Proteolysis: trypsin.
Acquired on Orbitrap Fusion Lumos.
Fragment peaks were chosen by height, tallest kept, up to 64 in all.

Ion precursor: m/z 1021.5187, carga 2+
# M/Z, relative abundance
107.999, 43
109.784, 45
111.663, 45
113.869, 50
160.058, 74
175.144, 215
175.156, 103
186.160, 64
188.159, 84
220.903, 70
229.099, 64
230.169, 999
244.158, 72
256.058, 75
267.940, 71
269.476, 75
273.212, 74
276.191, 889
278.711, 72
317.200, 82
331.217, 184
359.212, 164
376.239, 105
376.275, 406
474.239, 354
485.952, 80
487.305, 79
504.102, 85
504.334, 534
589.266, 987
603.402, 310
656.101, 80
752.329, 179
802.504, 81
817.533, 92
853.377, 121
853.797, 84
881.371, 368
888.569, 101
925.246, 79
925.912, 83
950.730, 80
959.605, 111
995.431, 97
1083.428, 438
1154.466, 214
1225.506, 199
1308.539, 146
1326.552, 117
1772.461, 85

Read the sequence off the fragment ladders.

Neutral mass 2041.023 Da (precursor m/z 1021.5187, 2+).

y ladder from the C-terminus, baseline water + proton = 19.018:
y1 376.275: +357.257 = K(+229.16)
y2 504.334: +128.059 = Q
y3 603.402: +99.068 = V
y5 817.533: +214.131 = maybe L/I + T; order not shown
y6 888.569: +71.036 = A
y7 959.605: +71.036 = A
The gap from the last y ion to the whole peptide (MH+) is 1082.43, which corresponds to an open gap

Here is the b series, read from the N-terminus and starting from a proton (1.007):
b1 359.212: +358.205 = E with the terminal +229.16
b2 474.239: +115.027 = D
b3 589.266: +115.027 = D
b4 752.329: +163.063 = Y
b5 881.371: +129.042 = E
b7 1083.428: +202.057 = maybe D + S; order not shown
b8 1154.466: +71.038 = A
b9 1225.506: +71.040 = A
b10 1326.552: +101.046 = T

b 1326.552 plus y 603.402 differs from the neutral mass plus two protons by 113.08 = L/I

Reading, N- to C-terminus: [TMT6plex]-EDDYE[202.057 Da]AATLVQK[TMT6plex] (unresolved stretches are given as masses). I and L are not distinguished.

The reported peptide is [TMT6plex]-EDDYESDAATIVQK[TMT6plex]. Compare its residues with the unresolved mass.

SD accounts for the 202.057 gap (calc. 202.059).
Whole peptide: calculated 2041.026 Da, measured 2041.023.

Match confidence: 99%
Interpreted peaks: 230.169 = whole tag, 589.266 = b3, 504.334 = y2, 1083.428 = b7, 376.275 = y1, 881.371 = b5, 474.239 = b2, 603.402 = y3, 1154.466 = b8, 1225.506 = b9, 331.217 = a1, 752.329 = b4, 359.212 = b1, 1308.539 = b10-H2O, 853.377 = a5, 1326.552 = b10, 959.605 = y7, 888.569 = y6, 817.533 = y5, 487.305 = y2-NH3